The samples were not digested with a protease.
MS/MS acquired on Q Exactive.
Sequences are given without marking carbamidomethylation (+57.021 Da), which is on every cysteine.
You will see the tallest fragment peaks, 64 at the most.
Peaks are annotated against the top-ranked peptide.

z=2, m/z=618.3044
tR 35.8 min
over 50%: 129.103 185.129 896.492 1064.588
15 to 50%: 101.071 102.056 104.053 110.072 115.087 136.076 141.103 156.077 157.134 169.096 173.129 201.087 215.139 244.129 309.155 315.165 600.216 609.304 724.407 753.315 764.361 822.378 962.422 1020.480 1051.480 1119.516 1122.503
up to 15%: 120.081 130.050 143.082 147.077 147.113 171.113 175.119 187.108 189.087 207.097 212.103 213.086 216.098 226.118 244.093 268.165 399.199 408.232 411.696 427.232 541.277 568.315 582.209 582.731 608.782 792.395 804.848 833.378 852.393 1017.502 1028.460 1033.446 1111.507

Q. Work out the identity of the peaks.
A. 753.315 [y7] | 852.393 [y8 +V] | 1051.480 [y10 +AQ] | 1122.503 [y11 +A] | 185.129 [b2 +IA] | 792.395 [b8] | 1017.502 [b10 +PQ] | 201.087 [y2-H2O] | 962.422 [y9-H2O] | 157.134 [a2] | 609.304 [p-H2O^2+] | 101.071 [imm Q] | 102.056 [imm E] | 110.072 [imm H]

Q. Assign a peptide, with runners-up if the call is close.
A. IAAQVHDGPQEA (99%)

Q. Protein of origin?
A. Polymeric immunoglobulin receptor (Pigr, O70570), residues 760 to 771.

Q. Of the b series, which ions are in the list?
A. b2, b8 and b10.